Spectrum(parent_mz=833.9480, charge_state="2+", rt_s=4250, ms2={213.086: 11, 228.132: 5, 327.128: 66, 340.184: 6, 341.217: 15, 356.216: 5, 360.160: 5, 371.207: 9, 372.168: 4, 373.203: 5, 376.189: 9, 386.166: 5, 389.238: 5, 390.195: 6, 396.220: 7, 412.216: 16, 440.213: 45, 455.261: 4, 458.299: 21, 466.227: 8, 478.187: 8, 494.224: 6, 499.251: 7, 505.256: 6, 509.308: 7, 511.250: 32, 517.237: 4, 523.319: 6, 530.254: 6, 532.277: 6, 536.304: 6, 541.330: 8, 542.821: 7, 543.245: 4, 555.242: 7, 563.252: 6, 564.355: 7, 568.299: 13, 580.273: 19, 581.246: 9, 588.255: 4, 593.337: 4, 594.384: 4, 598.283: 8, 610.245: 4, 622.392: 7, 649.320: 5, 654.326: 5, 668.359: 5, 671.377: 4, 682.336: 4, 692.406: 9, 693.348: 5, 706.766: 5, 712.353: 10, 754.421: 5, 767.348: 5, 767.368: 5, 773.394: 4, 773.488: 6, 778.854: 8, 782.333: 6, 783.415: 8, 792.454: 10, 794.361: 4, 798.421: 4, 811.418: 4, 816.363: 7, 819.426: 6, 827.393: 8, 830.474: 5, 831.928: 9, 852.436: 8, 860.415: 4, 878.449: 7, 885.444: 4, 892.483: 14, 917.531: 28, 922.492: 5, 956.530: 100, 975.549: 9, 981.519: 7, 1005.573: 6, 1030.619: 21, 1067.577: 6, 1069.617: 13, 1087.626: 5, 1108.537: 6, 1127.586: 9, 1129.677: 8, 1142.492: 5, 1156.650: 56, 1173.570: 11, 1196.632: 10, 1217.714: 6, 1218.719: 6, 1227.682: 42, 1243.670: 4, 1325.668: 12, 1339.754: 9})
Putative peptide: [+26.0157]-DANLASIPVEELIEK, 85% or another sequence or form, 15%
PTMs: an acetaldehyde adduct on the N-terminus
Precursor mass error: -0.6 ppm
Precursor neutral mass: 1665.881 Da
Order not shown by the fragments: D1-A2, P8-L12, I13-K15
Peak labels:
- b2, 213.086
- internal NL, 228.132
- b3, 327.128
- internal ELI, 356.216
- y3, 389.238
- a4, 412.216
- b4, 440.213
- b5-NH3, 494.224
- b5, 511.250
- internal PVEEL, 568.299
- b6-H2O, 580.273
- b6, 598.283
- b7-H2O, 693.348
- y14-H2O++, 754.421
- y8, 956.530
- y9, 1069.617
- y10, 1156.650
- y11, 1227.682

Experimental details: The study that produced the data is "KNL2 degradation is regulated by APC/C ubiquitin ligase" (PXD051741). The analysed material came from Arabidopsis thaliana. The sample: extract: IgG bead affinity purification, in-gel tryptic digest. The sample was digested using trypsin. The spectra were recorded on maXis.